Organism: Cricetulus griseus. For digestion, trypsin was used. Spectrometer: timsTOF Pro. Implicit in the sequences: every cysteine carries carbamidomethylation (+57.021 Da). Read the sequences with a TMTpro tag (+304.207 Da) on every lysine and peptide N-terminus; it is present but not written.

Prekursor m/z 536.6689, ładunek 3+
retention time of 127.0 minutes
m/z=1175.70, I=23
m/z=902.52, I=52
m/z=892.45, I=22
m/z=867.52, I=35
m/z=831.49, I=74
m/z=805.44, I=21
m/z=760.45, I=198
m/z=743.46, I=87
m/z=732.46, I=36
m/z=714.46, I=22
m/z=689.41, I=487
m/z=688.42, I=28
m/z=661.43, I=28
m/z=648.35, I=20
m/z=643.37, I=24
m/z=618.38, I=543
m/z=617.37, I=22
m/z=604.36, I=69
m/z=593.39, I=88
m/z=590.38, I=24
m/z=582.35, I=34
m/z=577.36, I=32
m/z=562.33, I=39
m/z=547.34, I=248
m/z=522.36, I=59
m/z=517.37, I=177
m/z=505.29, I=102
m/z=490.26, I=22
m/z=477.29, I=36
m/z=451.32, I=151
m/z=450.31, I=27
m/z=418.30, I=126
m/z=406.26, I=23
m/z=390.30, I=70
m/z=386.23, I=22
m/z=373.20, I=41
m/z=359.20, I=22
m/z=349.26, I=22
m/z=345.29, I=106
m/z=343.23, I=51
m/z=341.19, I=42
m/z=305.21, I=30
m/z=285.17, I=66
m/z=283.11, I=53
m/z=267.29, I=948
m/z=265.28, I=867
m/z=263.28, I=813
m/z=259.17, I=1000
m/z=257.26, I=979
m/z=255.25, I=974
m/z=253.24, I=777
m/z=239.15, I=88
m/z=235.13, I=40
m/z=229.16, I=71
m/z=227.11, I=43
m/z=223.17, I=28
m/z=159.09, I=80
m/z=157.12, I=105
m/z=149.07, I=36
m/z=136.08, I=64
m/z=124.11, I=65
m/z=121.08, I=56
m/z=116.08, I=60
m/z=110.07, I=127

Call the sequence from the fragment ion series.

Neutral precursor mass: 1606.985 Da, from m/z 536.6689 at charge 3+.

y series, reading in from the C-terminus, initial value water plus a proton (19.018):
y1 451.32: +432.30 = K(+304.21)
y2 522.36: +71.04 = A
y3 593.39: +71.03 = A
From the last y ion to the whole peptide (MH+): 1014.60 = an unread stretch

b series read N-terminus first; origin at a proton (1.007):
b1 418.30: +417.29 = L/I with the terminal +304.21
b2 547.34: +129.04 = E
b3 618.38: +71.04 = A
b4 689.41: +71.03 = A
b5 760.45: +71.04 = A
b6 831.49: +71.04 = A
b7 902.52: +71.03 = A

b 902.52 plus y 593.39 differs from the neutral mass plus two protons by 113.09 = L/I

Answer: the peptide is LEAAAAALAAK, with calculated mass 1606.990 Da. The ladders do not distinguish L from I.

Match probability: 99%
Assigned peaks:
618.38	b3
689.41	b4
547.34	b2
760.45	b5
451.32	y1
418.30	b1
593.39	y3
831.49	b6
390.30	a1
522.36	y2
902.52	b7
732.46	a5
305.21	intact tag
590.38	a3